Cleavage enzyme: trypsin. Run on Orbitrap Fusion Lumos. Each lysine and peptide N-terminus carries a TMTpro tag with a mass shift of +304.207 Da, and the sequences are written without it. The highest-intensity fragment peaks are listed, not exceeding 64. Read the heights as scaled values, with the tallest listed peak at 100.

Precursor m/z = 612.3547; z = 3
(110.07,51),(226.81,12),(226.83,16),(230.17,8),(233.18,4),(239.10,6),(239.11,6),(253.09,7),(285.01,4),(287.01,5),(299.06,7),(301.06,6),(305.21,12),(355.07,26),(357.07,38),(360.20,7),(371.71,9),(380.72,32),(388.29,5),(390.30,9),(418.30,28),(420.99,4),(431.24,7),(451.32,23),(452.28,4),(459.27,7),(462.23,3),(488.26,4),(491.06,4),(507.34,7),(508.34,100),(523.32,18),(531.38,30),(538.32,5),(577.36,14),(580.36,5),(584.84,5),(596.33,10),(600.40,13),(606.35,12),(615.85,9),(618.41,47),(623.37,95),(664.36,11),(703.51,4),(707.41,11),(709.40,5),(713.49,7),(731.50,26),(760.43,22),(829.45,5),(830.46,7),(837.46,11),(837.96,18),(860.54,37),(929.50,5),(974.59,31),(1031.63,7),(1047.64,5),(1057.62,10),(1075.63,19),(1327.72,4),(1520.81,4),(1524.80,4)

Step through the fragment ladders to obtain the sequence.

At charge 3+, a precursor m/z of 612.3547 gives a neutral mass of 1834.042 Da.

y series, read from the C-terminus, beginning at water plus a proton (19.018):
y1 451.32: +432.30 = K(+304.21)
y2 508.34: +57.02 = G
y3 623.37: +115.03 = a mass that would fit D
y4 760.43: +137.06 = H
MH+ - last y ion: 1074.62 = residues not identified by this step

b series | from N-terminus | start H+ (1.007):
b1 418.30: +417.29 = L/I with the terminal +304.21
b2 531.38: +113.08 = L/I
b3 618.41: +87.03 = S
b4 731.50: +113.09 = L/I
b5 860.54: +129.04 = E
b6 974.59: +114.05 = N
b7 1075.63: +101.04 = T
b9 1327.72: +252.09 = a gap that may be D + H (this step gives no order)
Last b -> MH+ - H2O (whole peptide): 489.32 = a gap that may be G + K(+304.21) (this step gives no order)

From these steps alone: LLSLENTH{115.03}GK. Mass does not tell L from I, so L stands for either.

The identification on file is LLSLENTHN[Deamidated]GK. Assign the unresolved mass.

115.03 = N[Deamidated] (calculated 115.027)
Peptide mass: 1834.045 Da (calculated).

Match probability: 0.99
Annotated peaks: H immonium = 110.07; TH internal = 239.11; HN[Deamidated] internal = 253.09; whole tag = 305.21; y4^2 = 380.72; a1 = 390.30; b1 = 418.30; y5^2 = 431.24; y1 = 451.32; y6^2 = 488.26; y2 = 508.34; b2 = 531.38; b3-H2O = 600.40; prec-H2O^3 = 606.35; b3 = 618.41; y3 = 623.37; b9^2 = 664.36; a4 = 703.51; b4-H2O = 713.49; b4 = 731.50; y4 = 760.43; b5 = 860.54; b6 = 974.59; a7 = 1047.64; b7-H2O = 1057.62; b7 = 1075.63; b9 = 1327.72